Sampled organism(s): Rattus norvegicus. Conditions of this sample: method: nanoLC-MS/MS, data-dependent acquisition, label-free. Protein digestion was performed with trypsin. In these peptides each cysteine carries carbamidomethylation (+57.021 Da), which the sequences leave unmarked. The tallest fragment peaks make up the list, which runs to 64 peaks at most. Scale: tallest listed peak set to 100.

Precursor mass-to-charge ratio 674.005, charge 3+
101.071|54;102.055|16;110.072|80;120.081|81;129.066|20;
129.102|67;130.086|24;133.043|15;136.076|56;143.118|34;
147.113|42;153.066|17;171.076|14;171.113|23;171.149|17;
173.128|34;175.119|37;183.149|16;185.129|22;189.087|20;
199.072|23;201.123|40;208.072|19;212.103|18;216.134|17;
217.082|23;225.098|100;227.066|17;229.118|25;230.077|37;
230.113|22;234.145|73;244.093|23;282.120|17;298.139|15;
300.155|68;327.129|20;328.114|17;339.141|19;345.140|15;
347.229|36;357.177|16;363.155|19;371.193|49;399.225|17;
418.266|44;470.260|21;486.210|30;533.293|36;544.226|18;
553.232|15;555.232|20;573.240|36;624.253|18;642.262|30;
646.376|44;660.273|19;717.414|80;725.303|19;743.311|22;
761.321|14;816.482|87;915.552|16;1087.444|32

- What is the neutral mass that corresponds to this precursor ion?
  First m/z − 1.00728, then × 3: 2018.993 Da.

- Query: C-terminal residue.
  Residue: lysine (K).

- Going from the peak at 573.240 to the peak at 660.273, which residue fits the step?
  Gap of 87.033 observed, consistent with residue mass 87.032 for serine (S).

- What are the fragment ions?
  y1	147.113
y2	234.145
y3	347.229
y4	418.266
y5	533.293
y6	646.376
y7	717.414
y8	816.482
y9	915.552
b2	225.098
b3	282.120
b4	339.141
b5	486.210
b6	573.240
b7	660.273
b8	761.321
b11^2	553.232
y1-H2O	129.102
y1-NH3	130.086
y2-H2O	216.134
y4-NH3^2	201.123
b6-H2O	555.232
b7-H2O	642.262
b8-H2O	743.311
b11-H2O	1087.444
b11-H2O^2	544.226
int(VA-CO)	143.118
int(ST-H2O)	171.076
int(VA)	171.113
int(AL)	185.129
int(ST)	189.087
int(DT-H2O)	199.072
int(TQ-H2O)	212.103
int(DT)	217.082
int(LD)	229.118
int(TQ)	230.113
int(QD)	244.093
int(ALD)	300.155
int(TQD-H2O)	327.129
int(TQD)	345.140
int(ALDA)	371.193
int(VALD)	399.225
immonium Q	101.071
immonium H	110.072
immonium F	120.081

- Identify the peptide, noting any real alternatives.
  SHGGFSSTQDTVVALDALSK (very high, 99%)

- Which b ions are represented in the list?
  b2, b3, b4, b5, b6, b7, b8 and b11.

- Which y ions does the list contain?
  y1, y2, y3, y4, y5, y6, y7, y8 and y9.

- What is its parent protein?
  Murinoglobulin-1 (Mug1, Q03626), residues 1257 to 1276; it is shared, with other genes numbering 1.